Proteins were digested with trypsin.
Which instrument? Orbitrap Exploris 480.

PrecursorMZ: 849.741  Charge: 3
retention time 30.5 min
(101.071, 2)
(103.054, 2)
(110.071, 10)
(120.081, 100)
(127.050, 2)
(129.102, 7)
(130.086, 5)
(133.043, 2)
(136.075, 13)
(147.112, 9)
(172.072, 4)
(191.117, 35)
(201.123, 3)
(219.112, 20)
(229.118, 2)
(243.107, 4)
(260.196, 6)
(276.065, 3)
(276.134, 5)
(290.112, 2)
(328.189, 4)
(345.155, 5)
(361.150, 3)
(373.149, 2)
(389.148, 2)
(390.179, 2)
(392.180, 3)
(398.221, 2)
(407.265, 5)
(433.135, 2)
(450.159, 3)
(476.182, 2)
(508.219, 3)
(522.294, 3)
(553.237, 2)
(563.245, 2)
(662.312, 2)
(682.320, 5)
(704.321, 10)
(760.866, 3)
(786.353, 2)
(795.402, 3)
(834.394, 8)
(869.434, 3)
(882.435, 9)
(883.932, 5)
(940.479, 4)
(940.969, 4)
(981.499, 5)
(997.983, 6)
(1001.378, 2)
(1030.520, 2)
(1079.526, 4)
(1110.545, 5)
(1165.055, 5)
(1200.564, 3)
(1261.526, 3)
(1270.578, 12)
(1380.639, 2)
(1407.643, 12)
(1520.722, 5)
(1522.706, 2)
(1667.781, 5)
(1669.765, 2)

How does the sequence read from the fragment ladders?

The precursor has m/z 849.741 and charge 3+, which gives a neutral mass of 2546.201 Da.

Reading the y ions from the C-terminus, with water plus a proton (19.018) as the start:
y1 147.112: +128.094 = K
y2 260.196: +113.084 = L/I
y3 407.265: +147.069 = F
y4 522.294: +115.029 = D
y5 682.320: +160.026 = C(+57.02)
y6 795.402: +113.082 = L/I
y7 882.435: +87.033 = S
y8 981.499: +99.064 = V
y9 1110.545: +129.046 = E
y10 1270.578: +160.033 = C(+57.02)
y11 1407.643: +137.065 = H
y12 1520.722: +113.079 = L/I
y13 1667.781: +147.059 = F
Remaining mass between the last y ion and MH+: 879.43 = a gap, left open

With a proton (1.007) as the starting point, the b ladder from the N-terminus reads:
b2 219.112: +218.105 = perhaps A + F (order unknown)
b3 276.134: +57.022 = G
b4 390.179: +114.045 = N
b5 553.237: +163.058 = Y

Given the precursor mass, the b ion at 553.237 and the y ion at 1667.781 break bonds that are 327.20 apart: a gap, left open

Partial sequence: [gap 218.105]GNY[gap 327.20]FLHC(cam)EVSLC(cam)DFLK. I and L are not distinguished.

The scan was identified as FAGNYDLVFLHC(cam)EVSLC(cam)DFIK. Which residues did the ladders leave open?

FA weighs 218.106, for the gap of 218.105.
DLV weighs 327.179, for the gap of 327.20.
The peptide's calculated mass is 2546.197 Da.

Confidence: 99%
Fragment ions: 110.071 [H immonium], 120.081 [F immonium], 129.102 [y1-H2O], 130.086 [y1-NH3], 133.043 [C(cam) immonium], 136.075 [Y immonium], 147.112 [y1], 172.072 [internal GN], 191.117 [a2], 201.123 [internal SL], 219.112 [b2], 229.118 [internal DL], 243.107 [internal AGN], 260.196 [y2], 276.065 [internal C(cam)D], 276.134 [b3], 328.189 [internal DLV], 373.149 [b4-NH3], 389.148 [internal C(cam)EV], 390.179 [b4], 392.180 [internal YDL], 398.221 [internal FLH], 407.265 [y3], 450.159 [internal GNYD], 476.182 [internal C(cam)EVS], 522.294 [y4], 553.237 [b5], 682.320 [y5], 704.321 [y11++], 760.866 [y12++], 795.402 [y6], 834.394 [y13++], 882.435 [y7], 883.932 [y14++], 940.479 [y15++], 981.499 [y8], 997.983 [y16++], 1079.526 [y17++], 1110.545 [y9], 1165.055 [y19++], 1200.564 [y20++], 1270.578 [y10], 1407.643 [y11], 1520.722 [y12], 1667.781 [y13]